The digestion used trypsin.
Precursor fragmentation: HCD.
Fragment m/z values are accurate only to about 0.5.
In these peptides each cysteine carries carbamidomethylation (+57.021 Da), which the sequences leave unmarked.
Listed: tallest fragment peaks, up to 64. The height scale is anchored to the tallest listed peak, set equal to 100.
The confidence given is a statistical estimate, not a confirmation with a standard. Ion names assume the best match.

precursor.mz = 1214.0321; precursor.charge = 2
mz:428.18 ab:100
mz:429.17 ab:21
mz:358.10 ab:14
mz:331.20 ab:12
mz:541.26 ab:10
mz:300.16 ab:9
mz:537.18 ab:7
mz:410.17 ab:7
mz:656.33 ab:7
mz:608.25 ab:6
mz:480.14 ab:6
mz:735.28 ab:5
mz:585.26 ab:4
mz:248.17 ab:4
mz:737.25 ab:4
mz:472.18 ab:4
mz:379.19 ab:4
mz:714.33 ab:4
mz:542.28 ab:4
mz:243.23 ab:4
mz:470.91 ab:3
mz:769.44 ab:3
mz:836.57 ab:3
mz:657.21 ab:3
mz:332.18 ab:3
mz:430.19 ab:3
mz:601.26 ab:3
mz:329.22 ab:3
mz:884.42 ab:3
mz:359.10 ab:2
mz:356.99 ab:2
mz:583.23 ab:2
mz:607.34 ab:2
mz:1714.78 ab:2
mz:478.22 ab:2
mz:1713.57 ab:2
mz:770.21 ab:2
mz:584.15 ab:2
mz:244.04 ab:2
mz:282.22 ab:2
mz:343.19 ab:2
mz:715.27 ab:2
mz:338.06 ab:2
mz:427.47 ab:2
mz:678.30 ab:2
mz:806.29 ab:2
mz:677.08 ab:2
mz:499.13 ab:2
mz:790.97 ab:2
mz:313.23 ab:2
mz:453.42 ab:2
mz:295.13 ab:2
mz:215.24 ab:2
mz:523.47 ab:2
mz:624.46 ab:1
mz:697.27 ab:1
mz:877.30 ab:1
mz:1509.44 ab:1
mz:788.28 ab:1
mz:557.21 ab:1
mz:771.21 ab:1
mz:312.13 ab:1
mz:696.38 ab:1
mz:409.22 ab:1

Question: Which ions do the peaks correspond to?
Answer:
331.20,y3
428.18,y4
541.26,y5
656.33,y6
769.44,y7
884.42,y8
1713.57,y15
243.23,b2
358.10,b3
585.26,b5
714.33,b6
410.17,y4-18
697.27,b6-17
359.10,b3 M+1
429.17,y4 M+1
542.28,y5 M+1
657.21,y6 M+1
715.27,b6 M+1

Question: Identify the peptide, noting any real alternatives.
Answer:
1. IEDLNEGM(+15.99)DFDTM(+15.99)DIDLPPSK (high, 99%)

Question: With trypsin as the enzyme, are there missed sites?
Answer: No missed sites.

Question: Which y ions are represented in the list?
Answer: y3, y4, y5, y6, y7, y8 and y15.

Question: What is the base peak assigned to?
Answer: Peak m/z 428.18 -> y4: the last 4 residues (PPSK), charge 1+.